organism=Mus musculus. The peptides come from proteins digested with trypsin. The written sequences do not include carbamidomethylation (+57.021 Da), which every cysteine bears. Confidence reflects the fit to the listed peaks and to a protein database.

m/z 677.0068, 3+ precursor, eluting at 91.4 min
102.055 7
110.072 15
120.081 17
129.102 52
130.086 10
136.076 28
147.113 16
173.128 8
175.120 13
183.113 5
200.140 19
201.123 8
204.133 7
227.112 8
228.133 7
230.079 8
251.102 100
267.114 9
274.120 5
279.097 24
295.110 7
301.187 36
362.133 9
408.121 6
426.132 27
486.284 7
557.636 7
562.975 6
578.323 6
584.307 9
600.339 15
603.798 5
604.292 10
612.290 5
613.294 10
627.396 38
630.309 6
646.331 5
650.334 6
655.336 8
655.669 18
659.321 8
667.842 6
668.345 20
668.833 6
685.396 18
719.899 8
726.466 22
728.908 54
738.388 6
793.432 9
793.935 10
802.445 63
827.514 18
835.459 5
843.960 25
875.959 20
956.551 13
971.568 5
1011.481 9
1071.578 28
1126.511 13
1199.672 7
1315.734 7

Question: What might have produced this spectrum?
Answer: DYM[Oxidation]FSGLKDETVGRLPGK (confidence 99%)

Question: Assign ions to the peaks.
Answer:
a2: 251.102
y15++: 802.445
y14++: 728.908
y1-H2O: 129.102
y6: 627.396
y3: 301.187
y10: 1071.578
imm Y: 136.076
b3: 426.132
y16-CH4SO++: 843.960
b2: 279.097
y7: 726.466
y16++: 875.959
y13++: 685.396
y8: 827.514
precursor-CH4SO+++: 655.669
imm F: 120.081
y1: 147.113
y11++: 600.339
y9: 956.551
y1-NH3: 130.086
y15-NH3++: 793.935
internal M[Oxidation]F-CO: 267.114
y16+++: 584.307
b3-CH4SO: 362.133
y15-H2O++: 793.432
y14-H2O++: 719.899
internal TV: 201.123
internal TV-CO: 173.128
internal M[Oxidation]F: 295.110
y2: 204.133
imm E: 102.055
y11: 1199.672
b3-H2O: 408.121
internal TV-H2O: 183.113